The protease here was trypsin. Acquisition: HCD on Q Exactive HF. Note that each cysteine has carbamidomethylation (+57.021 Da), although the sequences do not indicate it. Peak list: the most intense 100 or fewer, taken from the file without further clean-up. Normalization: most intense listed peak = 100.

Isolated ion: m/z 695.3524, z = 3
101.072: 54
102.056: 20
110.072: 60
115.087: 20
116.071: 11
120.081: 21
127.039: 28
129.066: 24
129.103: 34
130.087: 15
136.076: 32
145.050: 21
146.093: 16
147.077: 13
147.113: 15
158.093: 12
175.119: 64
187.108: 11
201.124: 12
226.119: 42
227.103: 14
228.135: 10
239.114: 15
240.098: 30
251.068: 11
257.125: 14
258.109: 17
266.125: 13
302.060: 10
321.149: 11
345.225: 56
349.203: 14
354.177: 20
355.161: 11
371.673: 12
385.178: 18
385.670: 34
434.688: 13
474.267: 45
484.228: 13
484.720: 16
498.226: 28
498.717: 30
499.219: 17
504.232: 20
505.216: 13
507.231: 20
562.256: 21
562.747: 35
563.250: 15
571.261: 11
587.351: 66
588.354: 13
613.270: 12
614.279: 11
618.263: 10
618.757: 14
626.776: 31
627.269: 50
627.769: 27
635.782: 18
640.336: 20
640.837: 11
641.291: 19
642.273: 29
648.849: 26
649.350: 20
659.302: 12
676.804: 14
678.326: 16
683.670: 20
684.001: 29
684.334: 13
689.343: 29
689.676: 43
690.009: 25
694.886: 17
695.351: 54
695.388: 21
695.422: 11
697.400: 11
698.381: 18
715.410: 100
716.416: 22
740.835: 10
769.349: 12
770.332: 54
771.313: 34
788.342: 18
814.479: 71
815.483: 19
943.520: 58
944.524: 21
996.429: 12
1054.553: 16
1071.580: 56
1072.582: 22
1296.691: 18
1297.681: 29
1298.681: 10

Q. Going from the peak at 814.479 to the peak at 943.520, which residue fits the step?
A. Observed difference: 129.041. Matching residue: glutamate (E). Residue mass: 129.043.

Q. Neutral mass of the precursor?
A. 2083.035 Da, obtained as 3 × (m/z − 1.00728).

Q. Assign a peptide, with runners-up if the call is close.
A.
1. QQQHHQ(+0.98)PQQEVQLEGLR: 98%

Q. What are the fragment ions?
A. 101.072 [a1] | 102.056 [imm E] | 110.072 [imm H] | 158.093 [y1-NH3] | 175.119 [y1] | 226.119 [int. PQ] | 227.103 [int. Q(+0.98)P] | 228.135 [int. VQ] | 239.114 [b2-H2O] | 240.098 [b2-NH3] | 257.125 [b2] | 258.109 [int. QE] | 266.125 [int. QH] | 321.149 [b5-H2O(2+)] | 345.225 [y3] | 349.203 [y6-H2O(2+)] | 354.177 [int. PQQ] | 355.161 [int. Q(+0.98)PQ] | 385.670 [b6-H2O(2+)] | 434.688 [b7-NH3(2+)] | 474.267 [y4] | 498.226 [b8-H2O(2+)] | 498.717 [b8-NH3(2+)] | 499.219 [b8-NH3(2+) isotope] | 504.232 [b4-H2O] | 505.216 [b4-NH3] | 507.231 [b8(2+)] | 562.256 [b9-H2O(2+)] | 562.747 [b9-NH3(2+)] | 563.250 [b9-NH3(2+) isotope] | 571.261 [b9(2+)] | 587.351 [y5] | 588.354 [y5 isotope] | 626.776 [b10-H2O(2+)] | 627.269 [b10-NH3(2+)] | 627.769 [b10-NH3(2+) isotope] | 635.782 [b10(2+)] | 640.336 [y11-NH3(2+)] | 640.837 [y11-NH3(2+) isotope] | 641.291 [b5-H2O] | 642.273 [b5-NH3] | 648.849 [y11(2+)] | 649.350 [y11(2+) isotope] | 659.302 [b5] | 676.804 [b11-NH3(2+)] | 689.343 [p-H2O(3+)] | 689.676 [p-NH3(3+)] | 690.009 [p-NH3(3+) isotope] | 695.351 [p(3+)] | 697.400 [y6-H2O] | 698.381 [y6-NH3] | 715.410 [y6] | 716.416 [y6 isotope] | 740.835 [b12-NH3(2+)] | 770.332 [b6-H2O] | 771.313 [b6-NH3] | 788.342 [b6] | 814.479 [y7] | 815.483 [y7 isotope] | 943.520 [y8] | 944.524 [y8 isotope] | 996.429 [b8-NH3] | 1054.553 [y9-NH3] | 1071.580 [y9] | 1072.582 [y9 isotope] | 1296.691 [y11]

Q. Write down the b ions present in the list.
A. b2, b5, b6, b8, b9 and b10.

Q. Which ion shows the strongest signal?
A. The ion y6 accounts for m/z 715.410: the last 6 residues (QLEGLR), charge 1+.

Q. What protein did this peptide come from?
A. Bifunctional inhibitor/plant lipid transfer protein/seed storage helical domain-containing protein (LOC542894, A0A3B6T7X8, Triticum aestivum), residues 225 to 241; the same sequence is also encoded elsewhere (other genes: 2).

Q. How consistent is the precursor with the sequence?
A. The error is +7.6 ppm, given a calculated m/z of 695.3471.